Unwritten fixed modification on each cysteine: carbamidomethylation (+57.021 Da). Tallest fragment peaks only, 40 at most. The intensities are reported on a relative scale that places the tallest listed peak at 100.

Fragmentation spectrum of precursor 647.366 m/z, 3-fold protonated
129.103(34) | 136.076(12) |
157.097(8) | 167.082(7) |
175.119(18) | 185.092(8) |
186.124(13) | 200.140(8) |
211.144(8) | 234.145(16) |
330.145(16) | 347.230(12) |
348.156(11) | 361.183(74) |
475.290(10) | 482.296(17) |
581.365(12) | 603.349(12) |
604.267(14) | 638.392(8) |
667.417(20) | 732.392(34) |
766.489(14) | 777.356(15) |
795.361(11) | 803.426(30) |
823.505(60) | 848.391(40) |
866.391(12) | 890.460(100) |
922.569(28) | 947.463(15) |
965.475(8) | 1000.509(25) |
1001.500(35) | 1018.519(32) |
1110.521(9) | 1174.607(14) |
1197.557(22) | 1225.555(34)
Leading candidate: GKPITGIVGVQSAEQQLSK
Estimated confidence: confident
Alternatives: n/a
Modified residues: none
Elemental formula: C84H146N24O28
Theoretical neutral mass: 1939.0738 Da
Backbone bonds with an ion: 12 of 18
Labelled peaks: 129.103 is y1-H2O+, 157.097 is int VG, 186.124 is b2+, 211.144 is int PI, 234.145 is y2+, 347.230 is y3+, 475.290 is y4+, 482.296 is int PITGI, 581.365 is int PITGIV, 603.349 is y5+, 667.417 is b7+, 732.392 is y6+, 766.489 is b8+, 803.426 is y7+, 823.505 is b9+, 890.460 is y8+, 922.569 is b10+, 1000.509 is y9-H2O+, 1001.500 is y9-NH3+, 1018.519 is y9+, 1174.607 is y11+

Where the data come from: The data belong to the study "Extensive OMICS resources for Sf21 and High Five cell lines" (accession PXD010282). Organisms in this study: Spodoptera frugiperda and Trichoplusia ni. Conditions of this sample: strain: High Five; material: cells; extract: tryptic peptides, high pH reversed-phase prefractionated; method: MaxQuant Andromeda peak list, HCD FTMS. Protein cleavage by trypsin. Multiply charged fragments may be listed at their singly charged m/z, since the data were charge-deconvoluted.